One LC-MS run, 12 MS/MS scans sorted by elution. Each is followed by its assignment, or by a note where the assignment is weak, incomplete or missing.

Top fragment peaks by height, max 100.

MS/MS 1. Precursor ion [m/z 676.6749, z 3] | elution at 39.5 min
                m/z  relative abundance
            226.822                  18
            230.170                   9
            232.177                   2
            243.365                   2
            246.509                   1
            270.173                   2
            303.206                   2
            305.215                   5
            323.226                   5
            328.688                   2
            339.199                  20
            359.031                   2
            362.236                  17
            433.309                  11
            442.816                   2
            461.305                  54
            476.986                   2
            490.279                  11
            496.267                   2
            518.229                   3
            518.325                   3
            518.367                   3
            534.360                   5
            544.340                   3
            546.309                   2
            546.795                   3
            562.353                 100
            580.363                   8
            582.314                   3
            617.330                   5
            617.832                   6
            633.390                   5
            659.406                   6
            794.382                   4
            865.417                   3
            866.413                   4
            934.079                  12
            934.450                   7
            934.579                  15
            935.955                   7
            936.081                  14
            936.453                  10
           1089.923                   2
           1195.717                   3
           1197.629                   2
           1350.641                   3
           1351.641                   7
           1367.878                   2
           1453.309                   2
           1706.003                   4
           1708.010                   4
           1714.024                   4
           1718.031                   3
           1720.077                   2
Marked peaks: y5 at 518.229, y7 +YI at 794.382, y8 +A at 865.417, y9 +A at 936.453, y13 at 1351.641, b2 +[TMTpro]-RT at 562.353, b3++ +D at 339.199, b6++ +AQN[Deamidated] at 496.267, b8++ +TA at 582.314, b9++ +A at 617.832, a2 at 534.360, whole tag at 305.215
Candidates, best first:
1. [TMTpro]-RTDAQN[Deamidated]TAAYIGNGDR, probability 0.25
2. [TMTpro]-RTDAQ[Deamidated]NTAAYIGNGDR, probability 0.25

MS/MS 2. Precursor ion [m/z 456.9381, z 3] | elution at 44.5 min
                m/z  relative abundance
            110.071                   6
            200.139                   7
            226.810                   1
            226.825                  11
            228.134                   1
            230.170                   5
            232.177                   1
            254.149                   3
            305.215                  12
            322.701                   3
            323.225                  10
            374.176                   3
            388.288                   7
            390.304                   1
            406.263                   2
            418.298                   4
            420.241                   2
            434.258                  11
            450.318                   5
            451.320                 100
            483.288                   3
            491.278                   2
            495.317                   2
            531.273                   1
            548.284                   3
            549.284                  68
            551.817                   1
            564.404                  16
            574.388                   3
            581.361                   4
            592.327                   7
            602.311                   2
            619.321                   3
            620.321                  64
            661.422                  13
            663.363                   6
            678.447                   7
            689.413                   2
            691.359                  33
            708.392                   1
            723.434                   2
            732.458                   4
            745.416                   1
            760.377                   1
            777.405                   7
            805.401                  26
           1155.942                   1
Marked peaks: y1 +K[TMTpro] at 451.320, y2 +I at 564.404, y3 +N at 678.447, b1 +[TMTpro]-E at 434.258, b2 +N[Deamidated] at 549.284, b3 +A at 620.321, b4 +A at 691.359, b5 +N at 805.401, y3-NH3 at 661.422, y4-NH3 at 732.458, b2-H2O at 531.273, b3-H2O at 602.311, a1 at 406.263, a3 at 592.327, a4 at 663.363, a5 at 777.405, int NI-CO at 200.139, int NI at 228.134, whole tag at 305.215
Candidates, best first:
1. [TMTpro]-EN[Deamidated]AANIK[TMTpro], probability 0.99
Modified residues: a TMTpro tag on the N-terminus, deamidation on N2 and a TMTpro tag on K7 | Theoretical neutral mass: 1367.7906 Da | Mass error: +1.4 ppm | Bonds covered: 6 of 6 | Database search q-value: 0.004 | Stretches of unproven order: none

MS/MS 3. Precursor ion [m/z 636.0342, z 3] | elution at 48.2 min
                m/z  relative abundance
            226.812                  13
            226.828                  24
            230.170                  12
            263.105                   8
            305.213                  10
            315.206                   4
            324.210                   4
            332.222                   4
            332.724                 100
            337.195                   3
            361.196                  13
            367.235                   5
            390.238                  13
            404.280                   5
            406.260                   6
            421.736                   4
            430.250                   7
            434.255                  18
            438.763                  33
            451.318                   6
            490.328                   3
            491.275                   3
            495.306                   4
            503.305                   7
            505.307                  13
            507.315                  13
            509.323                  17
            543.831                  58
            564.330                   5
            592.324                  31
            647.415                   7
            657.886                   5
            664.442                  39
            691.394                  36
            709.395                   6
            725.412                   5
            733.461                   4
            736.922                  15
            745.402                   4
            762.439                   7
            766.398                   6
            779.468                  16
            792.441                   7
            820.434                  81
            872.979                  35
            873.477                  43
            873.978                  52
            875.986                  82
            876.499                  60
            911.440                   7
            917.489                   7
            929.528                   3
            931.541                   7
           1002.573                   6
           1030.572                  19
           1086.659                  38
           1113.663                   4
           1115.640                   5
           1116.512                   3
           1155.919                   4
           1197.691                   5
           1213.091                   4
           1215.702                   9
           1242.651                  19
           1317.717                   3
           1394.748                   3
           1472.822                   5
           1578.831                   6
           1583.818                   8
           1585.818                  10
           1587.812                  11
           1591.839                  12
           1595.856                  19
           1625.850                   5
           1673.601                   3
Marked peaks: y3 +GK[TMTpro]R at 664.442, y3++ at 332.724, y4 +N[Deamidated] at 779.468, y4++ at 390.238, y5++ +P at 438.763, y6++ +L at 495.306, y7 +P at 1086.659, y7++ at 543.831, y8 +E at 1215.702, y9++ +V at 657.886, y11++ +GT at 736.922, b1 +[TMTpro]-E at 434.255, b2 +G at 491.275, b3 +T at 592.324, b4 +V at 691.394, b5 +E at 820.434, b6 +P at 917.489, b7 +L at 1030.572, b9 +PN[Deamidated] at 1242.651, y3-NH3 at 647.415, y3-NH3++ at 324.210, y4-NH3 at 762.439, y5-NH3++ at 430.250, y8-H2O at 1197.691, a1 at 406.260, a3 at 564.330, a5 at 792.441, a7 at 1002.573, int GK[TMTpro] at 490.328, whole tag at 305.213
Candidates, best first:
1. [TMTpro]-EGTVEPLPN[Deamidated]GK[TMTpro]R, probability 0.99
Modified residues: a TMTpro tag on the N-terminus, deamidation on N9 and a TMTpro tag on K11 | Theoretical neutral mass: 1905.0817 Da | Mass error: -0.5 ppm | Bonds covered: 9 of 11 | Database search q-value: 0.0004 | Stretches of unproven order: G10-R12

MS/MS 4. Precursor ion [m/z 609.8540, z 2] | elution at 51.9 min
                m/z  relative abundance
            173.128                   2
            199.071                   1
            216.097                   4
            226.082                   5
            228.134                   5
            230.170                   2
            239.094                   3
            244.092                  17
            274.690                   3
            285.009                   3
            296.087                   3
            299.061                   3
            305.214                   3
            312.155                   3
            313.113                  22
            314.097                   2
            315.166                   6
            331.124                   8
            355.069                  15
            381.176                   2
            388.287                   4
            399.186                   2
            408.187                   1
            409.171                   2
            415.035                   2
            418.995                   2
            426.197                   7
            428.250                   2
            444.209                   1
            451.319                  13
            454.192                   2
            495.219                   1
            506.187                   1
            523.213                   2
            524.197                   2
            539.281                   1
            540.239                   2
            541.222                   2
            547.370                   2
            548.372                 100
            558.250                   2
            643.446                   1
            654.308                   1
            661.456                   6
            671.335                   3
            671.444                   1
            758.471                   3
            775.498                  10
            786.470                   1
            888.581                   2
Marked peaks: y1 +K[TMTpro] at 451.319, y2 +P at 548.372, y3 +L at 661.456, y4 +N at 775.498, y5 +I at 888.581, b2 +NE at 244.092, b3 +S at 331.124, b4 +I at 444.209, b5 +N at 558.250, b6 +L at 671.335, y3-H2O at 643.446, y4-NH3 at 758.471, b2-H2O at 226.082, b3-H2O at 313.113, b3-NH3 at 314.097, b4-H2O at 426.197, b5-H2O at 540.239, b5-NH3 at 541.222, b6-NH3 at 654.308, a2 at 216.097, int IN at 228.134, int SIN at 315.166, int SINL at 428.250, whole tag at 305.214
Candidates, best first:
1. NESINLPK[TMTpro], probability 0.99
Modified residues: a TMTpro tag on K8 | Theoretical neutral mass: 1217.6940 Da | Mass error: -0.5 ppm | Bonds covered: 6 of 7 | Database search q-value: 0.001 | Species: Bdellovibrio bacteriovorus | Stretches of unproven order: N1-E2

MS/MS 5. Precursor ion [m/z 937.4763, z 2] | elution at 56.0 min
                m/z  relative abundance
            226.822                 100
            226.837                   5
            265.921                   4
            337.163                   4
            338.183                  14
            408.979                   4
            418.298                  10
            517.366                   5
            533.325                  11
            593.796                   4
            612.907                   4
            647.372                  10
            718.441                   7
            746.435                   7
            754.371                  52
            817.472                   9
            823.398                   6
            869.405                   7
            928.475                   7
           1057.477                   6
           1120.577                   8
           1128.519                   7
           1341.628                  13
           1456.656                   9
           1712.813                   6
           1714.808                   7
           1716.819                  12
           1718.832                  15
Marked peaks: y2 +YR at 338.183, y6 at 754.371, y7 +N[Deamidated] at 869.405, y9 +TS at 1057.477, y10 +A at 1128.519, y12 +NV at 1341.628, y13 +D at 1456.656, b1 +[TMTpro]-L at 418.298, b2 +D at 533.325, b3 +N at 647.372, b4 +V at 746.435, b5 +A at 817.472, b8 +TSN[Deamidated] at 1120.577, a4 at 718.441, precursor-H2O++ at 928.475
Candidates, best first:
1. [TMTpro]-LDNVATSN[Deamidated]SSIEYR, probability 0.99
Modified residues: a TMTpro tag on the N-terminus and deamidation on N8 | Theoretical neutral mass: 1872.9390 Da | Mass error: -0.5 ppm | Bonds covered: 8 of 13 | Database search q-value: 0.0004 | Stretches of unproven order: T6-S7, S9-E12, Y13-R14

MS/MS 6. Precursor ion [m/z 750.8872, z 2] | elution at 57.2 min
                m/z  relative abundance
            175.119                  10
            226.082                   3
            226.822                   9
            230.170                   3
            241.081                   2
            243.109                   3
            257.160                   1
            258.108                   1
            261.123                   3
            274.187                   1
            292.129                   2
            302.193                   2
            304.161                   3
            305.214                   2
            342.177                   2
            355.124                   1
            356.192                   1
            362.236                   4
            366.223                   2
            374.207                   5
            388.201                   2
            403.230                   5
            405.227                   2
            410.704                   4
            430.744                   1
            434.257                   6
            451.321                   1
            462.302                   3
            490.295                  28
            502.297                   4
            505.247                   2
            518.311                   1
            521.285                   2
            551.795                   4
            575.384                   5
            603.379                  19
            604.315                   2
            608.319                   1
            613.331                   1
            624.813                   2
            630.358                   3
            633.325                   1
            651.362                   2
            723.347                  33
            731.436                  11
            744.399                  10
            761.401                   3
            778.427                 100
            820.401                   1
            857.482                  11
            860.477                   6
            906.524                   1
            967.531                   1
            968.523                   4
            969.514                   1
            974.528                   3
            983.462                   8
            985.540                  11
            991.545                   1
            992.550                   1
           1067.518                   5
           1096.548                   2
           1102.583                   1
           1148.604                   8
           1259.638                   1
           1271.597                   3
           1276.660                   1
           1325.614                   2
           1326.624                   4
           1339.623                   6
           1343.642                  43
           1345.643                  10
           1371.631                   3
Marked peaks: y1 +R at 175.119, y2 +V at 274.187, y3 +M at 405.227, y4 +I at 518.311, y6 +PY at 778.427, y9 +SSD at 1067.518, b1 +[TMTpro]-Q[Deamidated] at 434.257, b2 +S at 521.285, b3 +S at 608.319, b4 +D at 723.347, b5 +P at 820.401, b6 +Y at 983.462, b7 +I at 1096.548, y2-NH3 at 257.160, y3-NH3 at 388.201, y6-NH3 at 761.401, int PYI at 374.207, int PYIM at 505.247, int PYIMV at 604.315, whole tag at 305.214
Candidates, best first:
1. [TMTpro]-Q[Deamidated]SSDPYIMVR, probability 0.99
Modified residues: a TMTpro tag on the N-terminus and deamidation on Q1 | Theoretical neutral mass: 1499.7615 Da | Mass error: -1.1 ppm | Bonds covered: 9 of 9 | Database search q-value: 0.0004 | Stretches of unproven order: none

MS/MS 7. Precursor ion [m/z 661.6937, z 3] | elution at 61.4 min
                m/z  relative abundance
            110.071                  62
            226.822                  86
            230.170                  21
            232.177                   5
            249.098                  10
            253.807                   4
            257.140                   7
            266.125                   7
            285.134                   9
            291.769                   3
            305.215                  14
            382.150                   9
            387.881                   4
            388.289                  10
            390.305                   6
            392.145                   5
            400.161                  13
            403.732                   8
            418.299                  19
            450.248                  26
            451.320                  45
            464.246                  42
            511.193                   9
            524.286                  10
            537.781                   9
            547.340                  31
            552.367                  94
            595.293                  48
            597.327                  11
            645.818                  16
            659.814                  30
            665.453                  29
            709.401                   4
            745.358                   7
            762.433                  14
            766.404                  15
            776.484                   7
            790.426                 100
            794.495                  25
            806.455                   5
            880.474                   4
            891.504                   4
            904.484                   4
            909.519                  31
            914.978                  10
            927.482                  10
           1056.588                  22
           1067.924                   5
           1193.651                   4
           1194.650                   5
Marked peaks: y1 +K[TMTpro] at 451.320, y2 +T at 552.367, y3 +I at 665.453, y4 +E at 794.495, y5 +D at 909.519, y6 +F at 1056.588, y7 +H at 1193.651, y7++ at 597.327, b1 +[TMTpro]-L at 418.299, b2 +E at 547.340, b4 +N[Deamidated]Q at 790.426, b5 +H at 927.482, b5++ at 464.246, b6++ +F at 537.781, b7++ +D at 595.293, b8++ +E at 659.814, y4-H2O at 776.484, y5-H2O at 891.504, a1 at 390.305, a4 at 762.433, int HF-CO at 257.140, int QH at 266.125, int HF at 285.134, int FDE at 392.145, int HFD at 400.161, immonium H at 110.071, whole tag at 305.215, y7 isotope at 1194.650
Candidates, best first:
1. [TMTpro]-LEN[Deamidated]QHFDEITK[TMTpro], probability 0.55
2. [TMTpro]-LENQ[Deamidated]HFDEITK[TMTpro], probability 0.45

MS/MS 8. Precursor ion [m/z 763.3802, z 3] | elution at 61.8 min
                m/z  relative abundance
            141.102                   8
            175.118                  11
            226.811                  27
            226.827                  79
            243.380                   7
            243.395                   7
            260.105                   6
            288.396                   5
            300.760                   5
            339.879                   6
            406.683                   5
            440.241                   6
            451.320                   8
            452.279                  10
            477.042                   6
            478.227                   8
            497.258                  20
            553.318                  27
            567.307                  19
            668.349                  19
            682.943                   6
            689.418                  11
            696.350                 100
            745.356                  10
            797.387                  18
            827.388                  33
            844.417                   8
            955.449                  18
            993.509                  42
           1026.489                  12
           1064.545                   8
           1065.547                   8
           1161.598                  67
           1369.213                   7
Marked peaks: y1 +R at 175.118, y5 at 553.318, y6 +D at 668.349, y7 +E at 797.387, y9 +PV at 993.509, y9++ at 497.258, y10 +A at 1064.545, y11 +P at 1161.598, b1 +[TMTpro]-F at 452.279, b2 +D at 567.307, b3 +E at 696.350, b4 +M at 827.388, b5 +Q at 955.449, b6 +A at 1026.489, int MQ at 260.105, y10 isotope at 1065.547
Candidates, best first:
1. [TMTpro]-FDEMQATPAPVEDIHGAR, probability 0.99
Modified residues: a TMTpro tag on the N-terminus | Theoretical neutral mass: 2287.1228 Da | Mass error: -1.7 ppm | Bonds covered: 13 of 17 | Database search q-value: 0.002 | Stretches of unproven order: P10-V11, I14-A17

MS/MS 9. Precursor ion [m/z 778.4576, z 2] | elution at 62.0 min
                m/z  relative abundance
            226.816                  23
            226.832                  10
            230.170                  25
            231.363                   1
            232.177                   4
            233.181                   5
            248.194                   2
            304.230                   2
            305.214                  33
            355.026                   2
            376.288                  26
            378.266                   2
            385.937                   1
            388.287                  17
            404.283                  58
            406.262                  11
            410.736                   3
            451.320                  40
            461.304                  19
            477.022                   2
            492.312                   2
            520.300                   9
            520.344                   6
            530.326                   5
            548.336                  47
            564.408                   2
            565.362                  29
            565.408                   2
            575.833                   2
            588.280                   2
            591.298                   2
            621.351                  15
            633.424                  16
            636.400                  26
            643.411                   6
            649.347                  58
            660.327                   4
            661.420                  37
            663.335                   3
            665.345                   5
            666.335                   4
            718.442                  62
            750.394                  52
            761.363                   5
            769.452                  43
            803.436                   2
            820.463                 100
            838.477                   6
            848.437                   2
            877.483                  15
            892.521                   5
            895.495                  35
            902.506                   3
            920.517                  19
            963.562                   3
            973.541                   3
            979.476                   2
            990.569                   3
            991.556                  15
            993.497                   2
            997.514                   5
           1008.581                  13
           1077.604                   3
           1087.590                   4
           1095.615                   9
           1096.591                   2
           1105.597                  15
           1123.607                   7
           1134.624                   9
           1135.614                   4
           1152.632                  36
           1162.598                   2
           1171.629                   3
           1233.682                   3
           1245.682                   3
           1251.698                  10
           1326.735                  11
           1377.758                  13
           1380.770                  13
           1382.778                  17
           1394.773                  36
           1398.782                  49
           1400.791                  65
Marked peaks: y1 +K[TMTpro] at 451.320, y2 +N at 565.362, y3 +A at 636.400, y4 +W[Oxidation] at 838.477, y5 +G at 895.495, y6 +L at 1008.581, y7 +S at 1095.615, y8 +G at 1152.632, b1 +[TMTpro]-V at 404.283, b2 +G at 461.304, b3 +S at 548.336, b4 +L at 661.420, b5 +G at 718.442, b6 +W[Oxidation] at 920.517, b7 +A at 991.556, b8 +N at 1105.597, y4-H2O at 820.463, y7-H2O at 1077.604, y8-H2O at 1134.624, y8-NH3 at 1135.614, b3-H2O at 530.326, b4-H2O at 643.411, b6-H2O at 902.506, b7-H2O at 973.541, b8-H2O at 1087.590, a1 at 376.288, a3 at 520.344, a4 at 633.424, a6 at 892.521, a7 at 963.562, precursor-H2O++ at 769.452, whole tag at 305.214
Candidates, best first:
1. [TMTpro]-VGSLGW[Oxidation]ANK[TMTpro], probability 0.90
Modified residues: a TMTpro tag on the N-terminus, oxidation on W6 and a TMTpro tag on K9 | Theoretical neutral mass: 1554.9015 Da | Mass error: -0.6 ppm | Bonds covered: 8 of 8 | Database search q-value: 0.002 | Stretches of unproven order: none

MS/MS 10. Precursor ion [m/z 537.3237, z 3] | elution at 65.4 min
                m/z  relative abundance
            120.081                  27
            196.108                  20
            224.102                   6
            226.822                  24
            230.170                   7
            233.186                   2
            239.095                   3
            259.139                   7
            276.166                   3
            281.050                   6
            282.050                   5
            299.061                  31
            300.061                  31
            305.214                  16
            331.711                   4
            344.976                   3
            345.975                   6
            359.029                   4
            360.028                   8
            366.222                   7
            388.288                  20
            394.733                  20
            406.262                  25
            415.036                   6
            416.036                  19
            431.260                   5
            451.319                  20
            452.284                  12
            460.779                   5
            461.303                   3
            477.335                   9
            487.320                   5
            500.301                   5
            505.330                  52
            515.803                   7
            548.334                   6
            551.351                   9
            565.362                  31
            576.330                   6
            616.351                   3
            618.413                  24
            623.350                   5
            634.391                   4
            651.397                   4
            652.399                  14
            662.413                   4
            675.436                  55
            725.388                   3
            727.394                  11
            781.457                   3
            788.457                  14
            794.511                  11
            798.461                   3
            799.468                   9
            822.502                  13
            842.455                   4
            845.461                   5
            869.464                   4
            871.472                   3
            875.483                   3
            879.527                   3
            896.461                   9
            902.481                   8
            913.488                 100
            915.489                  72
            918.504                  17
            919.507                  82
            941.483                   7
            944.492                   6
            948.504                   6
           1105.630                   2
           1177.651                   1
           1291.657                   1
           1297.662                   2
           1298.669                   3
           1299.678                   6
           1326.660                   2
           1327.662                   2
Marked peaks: y1 +K[TMTpro] at 451.319, y2 +N at 565.362, y3 +P at 662.413, y3++ at 331.711, y4++ +S[Dehydrated] at 366.222, y5 +G at 788.457, y5++ at 394.733, y8 +IGF at 1105.630, b1 +[TMTpro]-T at 406.262, b2 +V at 505.330, b3 +I at 618.413, b4 +G at 675.436, b5 +F at 822.502, b6 +G at 879.527, y2-NH3 at 548.334, y6-NH3 at 918.504, b2-H2O at 487.320, a2 at 477.335, a5 at 794.511, int GS[Dehydrated]P at 224.102, immonium F at 120.081, whole tag at 305.214
Candidates, best first:
1. [TMTpro]-TVIGFGS[Dehydrated]PNK[TMTpro], probability 0.90
Modified residues: a TMTpro tag on the N-terminus, dehydration on S7 and a TMTpro tag on K10 | Theoretical neutral mass: 1608.9485 Da | Mass error: +0.5 ppm | Bonds covered: 9 of 9 | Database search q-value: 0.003 | Stretches of unproven order: none

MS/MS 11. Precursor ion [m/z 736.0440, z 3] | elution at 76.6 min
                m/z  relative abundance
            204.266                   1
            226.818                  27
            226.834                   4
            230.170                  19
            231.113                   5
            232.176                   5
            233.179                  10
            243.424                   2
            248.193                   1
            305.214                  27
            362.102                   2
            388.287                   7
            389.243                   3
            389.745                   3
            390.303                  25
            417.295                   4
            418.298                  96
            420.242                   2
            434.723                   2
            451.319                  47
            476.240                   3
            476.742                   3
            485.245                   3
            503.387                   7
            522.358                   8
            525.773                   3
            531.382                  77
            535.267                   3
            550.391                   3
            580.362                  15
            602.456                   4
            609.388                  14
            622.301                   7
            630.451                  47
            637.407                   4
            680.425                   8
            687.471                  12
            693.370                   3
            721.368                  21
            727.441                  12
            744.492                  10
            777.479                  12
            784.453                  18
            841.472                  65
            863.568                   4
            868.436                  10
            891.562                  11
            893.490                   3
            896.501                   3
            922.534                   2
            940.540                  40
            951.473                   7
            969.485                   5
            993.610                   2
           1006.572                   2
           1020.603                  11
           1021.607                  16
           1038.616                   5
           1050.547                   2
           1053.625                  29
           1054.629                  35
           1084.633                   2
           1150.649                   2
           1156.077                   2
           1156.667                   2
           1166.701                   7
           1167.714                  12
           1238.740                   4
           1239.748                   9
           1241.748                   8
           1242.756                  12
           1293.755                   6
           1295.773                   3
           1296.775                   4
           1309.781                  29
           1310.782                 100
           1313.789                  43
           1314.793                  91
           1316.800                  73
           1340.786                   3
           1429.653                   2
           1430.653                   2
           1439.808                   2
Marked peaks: y1 +K[TMTpro] at 451.319, y2 +A at 522.358, y3 +S at 609.388, y4 +A at 680.425, y5 +P at 777.479, y5++ at 389.243, b1 +[TMTpro]-D at 420.242, b2 +D at 535.267, b3 +S at 622.301, b4 +V at 721.368, b5 +F at 868.436, b6 +T at 969.485, b10 at 1429.653, b6-H2O at 951.473, b7-H2O at 1050.547, a4 at 693.370, whole tag at 305.214, b10 isotope at 1430.653
Candidates, best first:
1. [TMTpro]-DDSVFTVMDDPASAK[TMTpro], probability 0.90
Modified residues: a TMTpro tag on the N-terminus and a TMTpro tag on K15 | Theoretical neutral mass: 2205.1120 Da | Mass error: -0.8 ppm | Bonds covered: 11 of 14 | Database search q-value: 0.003 | Stretches of unproven order: V7-D10

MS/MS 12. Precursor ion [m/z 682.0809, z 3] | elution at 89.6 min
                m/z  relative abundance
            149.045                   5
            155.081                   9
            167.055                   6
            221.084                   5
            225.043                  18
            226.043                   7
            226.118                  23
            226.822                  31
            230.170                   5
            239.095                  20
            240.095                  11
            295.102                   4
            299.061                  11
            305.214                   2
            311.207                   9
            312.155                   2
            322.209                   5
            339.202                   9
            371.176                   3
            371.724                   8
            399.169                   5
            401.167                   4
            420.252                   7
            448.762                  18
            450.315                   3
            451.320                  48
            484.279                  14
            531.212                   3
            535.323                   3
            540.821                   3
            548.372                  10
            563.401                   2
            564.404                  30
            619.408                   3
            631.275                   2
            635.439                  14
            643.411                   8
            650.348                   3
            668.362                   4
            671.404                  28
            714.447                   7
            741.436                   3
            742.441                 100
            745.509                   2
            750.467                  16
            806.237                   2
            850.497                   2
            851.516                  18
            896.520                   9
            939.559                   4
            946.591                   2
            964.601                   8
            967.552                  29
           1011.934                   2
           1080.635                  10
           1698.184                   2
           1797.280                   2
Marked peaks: y1 +K[TMTpro] at 451.320, y2 +L at 564.404, y3 +A at 635.439, y4 +D at 750.467, y5 +T at 851.516, y6 +L at 964.601, b4 at 671.404, b5 +A at 742.441, b7 +PG at 896.520, b8 +A at 967.552, b9 +I at 1080.635, y6-H2O at 946.591, a4 at 643.411, a5 at 714.447, a8 at 939.559, int PG at 155.081, int APG at 226.118, int GIAP at 339.202, whole tag at 305.214
Candidates, best first:
1. [TMTpro]-VN[Ammonia-loss]GIAPGAILTDALK[TMTpro], probability 0.70

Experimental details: The enzyme used for digestion was trypsin. The measurements were made on Orbitrap Fusion Lumos.